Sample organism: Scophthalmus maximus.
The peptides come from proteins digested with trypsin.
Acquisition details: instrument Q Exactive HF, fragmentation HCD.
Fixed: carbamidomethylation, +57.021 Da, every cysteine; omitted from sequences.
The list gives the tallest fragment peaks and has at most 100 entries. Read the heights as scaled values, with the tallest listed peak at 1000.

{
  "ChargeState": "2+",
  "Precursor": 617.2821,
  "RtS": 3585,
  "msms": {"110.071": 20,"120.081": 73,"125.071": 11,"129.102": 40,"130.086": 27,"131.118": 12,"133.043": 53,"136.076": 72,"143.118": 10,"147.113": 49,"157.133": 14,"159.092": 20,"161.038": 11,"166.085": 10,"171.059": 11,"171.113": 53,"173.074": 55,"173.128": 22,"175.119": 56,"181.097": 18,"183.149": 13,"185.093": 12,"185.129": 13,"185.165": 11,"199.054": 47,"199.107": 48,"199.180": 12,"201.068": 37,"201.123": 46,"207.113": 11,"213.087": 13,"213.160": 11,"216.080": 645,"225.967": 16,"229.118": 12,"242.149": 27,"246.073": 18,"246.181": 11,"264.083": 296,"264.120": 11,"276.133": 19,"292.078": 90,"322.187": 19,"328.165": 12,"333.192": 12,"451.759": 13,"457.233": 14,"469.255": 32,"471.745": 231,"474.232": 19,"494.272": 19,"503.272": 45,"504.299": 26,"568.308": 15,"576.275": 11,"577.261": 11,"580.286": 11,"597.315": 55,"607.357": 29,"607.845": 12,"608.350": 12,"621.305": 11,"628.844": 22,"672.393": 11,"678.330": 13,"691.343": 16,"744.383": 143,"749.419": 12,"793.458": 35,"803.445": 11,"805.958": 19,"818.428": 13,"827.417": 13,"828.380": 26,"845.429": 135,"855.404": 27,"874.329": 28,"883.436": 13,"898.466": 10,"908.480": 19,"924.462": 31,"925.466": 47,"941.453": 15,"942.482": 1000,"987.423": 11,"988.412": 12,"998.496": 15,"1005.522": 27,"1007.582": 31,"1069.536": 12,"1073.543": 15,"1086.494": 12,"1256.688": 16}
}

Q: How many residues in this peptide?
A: Number of residues: 9.

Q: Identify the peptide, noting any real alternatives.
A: CMPTFQFFR
Estimated probability: 0.99

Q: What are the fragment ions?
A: 120.08: imm(F), 133.04: a1+, 171.11: internal PT-CO, 175.12: y1+, 181.10: internal PT-H2O, 199.11: internal PT, 264.08: a2+, 276.13: internal FQ, 292.08: b2+, 322.19: y2+, 469.26: y3+, 471.75: y7++, 474.23: internal PTFQ, 580.29: y4-NH3+, 597.32: y4+, 621.31: internal PTFQF, 744.38: y5+, 827.42: y6-H2O+, 845.43: y6+, 942.48: y7+